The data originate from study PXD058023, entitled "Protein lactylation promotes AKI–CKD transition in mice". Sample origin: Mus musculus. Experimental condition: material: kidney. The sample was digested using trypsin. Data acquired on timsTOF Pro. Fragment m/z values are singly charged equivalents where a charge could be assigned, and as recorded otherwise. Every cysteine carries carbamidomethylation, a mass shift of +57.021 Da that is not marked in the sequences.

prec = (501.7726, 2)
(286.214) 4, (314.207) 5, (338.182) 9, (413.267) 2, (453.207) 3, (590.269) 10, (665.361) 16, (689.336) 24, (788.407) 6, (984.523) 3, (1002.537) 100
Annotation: 286.214 = a2 | 314.207 = b2 | 338.182 = y2 | 453.207 = y3 | 590.269 = y4 | 665.361 = b5 | 689.336 = y5 | 788.407 = y6 | 1002.537 = precursor
Likeliest peptide: K(+86.04)VVHDYR
P(correct): 90%
Runners-up: -
Modified residues: hydroxyisobutyrylation on K1; Elemental formula: C45H71N13O13; Theoretical neutral mass: 1001.5294 Da; Explained intensity: 97%; Backbone bonds with an ion: 5 of 6; Order taken from the database: Y6-R7